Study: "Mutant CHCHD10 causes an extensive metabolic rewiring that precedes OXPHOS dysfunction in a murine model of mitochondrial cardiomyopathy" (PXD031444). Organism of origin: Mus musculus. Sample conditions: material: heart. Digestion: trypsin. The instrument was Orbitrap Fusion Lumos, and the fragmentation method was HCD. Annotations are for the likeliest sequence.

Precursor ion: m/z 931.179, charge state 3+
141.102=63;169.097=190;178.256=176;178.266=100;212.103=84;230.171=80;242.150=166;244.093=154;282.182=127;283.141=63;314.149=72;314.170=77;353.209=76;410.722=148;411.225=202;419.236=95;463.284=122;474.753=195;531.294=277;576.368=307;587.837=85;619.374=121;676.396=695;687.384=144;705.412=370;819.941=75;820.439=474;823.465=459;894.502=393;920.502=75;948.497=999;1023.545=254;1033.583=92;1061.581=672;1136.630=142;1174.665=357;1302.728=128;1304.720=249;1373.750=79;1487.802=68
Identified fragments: y3 (619.374), y4 (676.396), y5 (823.465), y6 (894.502), y7 (1023.545), y8 (1136.630), y10 (1304.720), b2 (463.284), b3 (576.368), b4 (705.412), b5 (820.439), b6 (948.497), b7 (1061.581), b8 (1174.665), b9 (1302.728), b10 (1373.750), b11 (1487.802), a6 (920.502), a7 (1033.583), int. PA-CO (141.102), int. PA (169.097), int. NP (212.103), int. QI (242.150), int. DQ (244.093), int. PAL (282.182), int. ANP (283.141), int. ALE (314.170), int. PALE (411.225)
Suggested sequence: (+304.21)-GTLEDQIIQANPALEAFGN(-17.03)AK(+304.21) - 0.75
Neutral mass: 2790.515 Da